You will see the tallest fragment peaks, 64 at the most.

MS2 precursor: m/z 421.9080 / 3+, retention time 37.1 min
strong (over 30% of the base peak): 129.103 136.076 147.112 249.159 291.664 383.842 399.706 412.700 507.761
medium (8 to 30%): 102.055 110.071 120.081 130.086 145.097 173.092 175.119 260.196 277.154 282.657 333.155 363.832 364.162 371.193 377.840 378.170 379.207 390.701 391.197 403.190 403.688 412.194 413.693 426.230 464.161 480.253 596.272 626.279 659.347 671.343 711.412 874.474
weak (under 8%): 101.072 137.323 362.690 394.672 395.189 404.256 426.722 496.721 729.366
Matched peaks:
mz,ion
147.11,y1 +K
260.20,y2 +I
711.41,y6
874.47,y7 +Y
277.15,b2 +LY
129.10,y1-H2O
130.09,y1-NH3
249.16,a2
102.06,imm(E)
110.07,imm(H)
136.08,imm(Y)
Proposed sequence: LYIYGKHEIK
P(correct): 99%
PTMs: none
Molecular formula: C61H94N14O15
Monoisotopic mass: 1262.7023 Da
Precursor mass error: -0.1 ppm
Matched intensity: 34%
Backbone bonds with an ion: 5 of 9
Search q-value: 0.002
Protein match: N5-carboxyaminoimidazole ribonucleotide synthase (purK, A0ABM5LTJ5)
Protein positions: 336-345
Organism: Bacillus atrophaeus
Order not fixed by the main ion series: L1-Y2, G5-E8

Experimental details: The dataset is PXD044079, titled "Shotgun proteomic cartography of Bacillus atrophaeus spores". The sample under study is from Bacillus atrophaeus ATCC 9372. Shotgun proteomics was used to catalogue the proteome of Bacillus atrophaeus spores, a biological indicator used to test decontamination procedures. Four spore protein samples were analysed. Experimental condition: strain: ATCC 9372; material: spores; extract: SDS-PAGE single band, trypsin digest. Protease for the digest: trypsin. These spectra were measured on Q Exactive HF.